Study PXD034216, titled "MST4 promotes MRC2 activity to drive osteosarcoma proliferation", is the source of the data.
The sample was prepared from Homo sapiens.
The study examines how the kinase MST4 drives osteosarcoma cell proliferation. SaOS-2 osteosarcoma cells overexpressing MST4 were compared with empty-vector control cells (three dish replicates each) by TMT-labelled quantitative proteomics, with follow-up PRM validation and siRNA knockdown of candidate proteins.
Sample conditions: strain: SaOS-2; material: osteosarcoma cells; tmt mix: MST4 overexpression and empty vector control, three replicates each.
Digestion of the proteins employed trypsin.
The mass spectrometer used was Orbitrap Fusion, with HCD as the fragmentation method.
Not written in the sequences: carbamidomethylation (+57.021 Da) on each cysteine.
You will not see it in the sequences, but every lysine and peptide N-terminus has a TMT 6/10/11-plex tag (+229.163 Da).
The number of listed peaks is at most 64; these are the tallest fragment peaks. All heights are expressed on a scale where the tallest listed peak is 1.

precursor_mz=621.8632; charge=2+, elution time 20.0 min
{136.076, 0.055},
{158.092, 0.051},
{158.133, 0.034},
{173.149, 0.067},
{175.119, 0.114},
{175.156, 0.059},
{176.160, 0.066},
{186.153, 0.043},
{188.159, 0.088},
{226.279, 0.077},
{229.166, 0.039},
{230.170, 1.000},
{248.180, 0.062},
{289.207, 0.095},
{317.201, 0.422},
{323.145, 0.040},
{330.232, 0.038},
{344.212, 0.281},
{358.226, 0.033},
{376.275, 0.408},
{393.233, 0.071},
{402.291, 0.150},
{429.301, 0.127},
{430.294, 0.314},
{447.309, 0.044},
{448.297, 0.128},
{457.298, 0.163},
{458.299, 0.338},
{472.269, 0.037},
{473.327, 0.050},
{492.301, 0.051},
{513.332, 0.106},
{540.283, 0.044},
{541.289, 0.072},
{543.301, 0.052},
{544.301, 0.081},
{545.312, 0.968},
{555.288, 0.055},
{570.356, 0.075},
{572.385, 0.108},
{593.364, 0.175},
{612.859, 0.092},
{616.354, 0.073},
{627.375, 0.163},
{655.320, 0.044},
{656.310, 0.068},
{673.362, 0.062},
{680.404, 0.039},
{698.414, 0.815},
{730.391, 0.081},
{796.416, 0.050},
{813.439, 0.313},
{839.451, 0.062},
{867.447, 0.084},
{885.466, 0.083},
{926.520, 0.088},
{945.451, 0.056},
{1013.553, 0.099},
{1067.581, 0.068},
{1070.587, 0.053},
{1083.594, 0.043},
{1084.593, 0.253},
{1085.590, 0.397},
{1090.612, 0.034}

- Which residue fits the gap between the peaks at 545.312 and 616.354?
  The observed gap, 71.042, agrees with the residue mass of alanine (A), 71.037.

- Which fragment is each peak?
  230.170 = whole tag; 289.207 = a1; 317.201 = b1; 323.145 = internal-AGGH; 376.275 = y1; 402.291 = a2; 513.332 = y2; 545.312 = b3; 570.356 = y3; 612.859 = p-H2O^2+; 616.354 = b4; 627.375 = y4; 673.362 = b5; 698.414 = y5; 730.391 = b6; 796.416 = y6-NH3; 813.439 = y6; 839.451 = a7; 867.447 = b7; 926.520 = y7

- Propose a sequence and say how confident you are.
  SIN[+0.9840]AGGHK
Match confidence: near certain
Alternative assignments: none close

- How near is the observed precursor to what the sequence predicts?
  Error in ppm: -1.2 (calculated m/z 621.8640).

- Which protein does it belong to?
  Non-selective voltage-gated ion channel VDAC2 (VDAC2, P45880), residues 278 to 285.

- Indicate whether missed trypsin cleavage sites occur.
  No site was missed.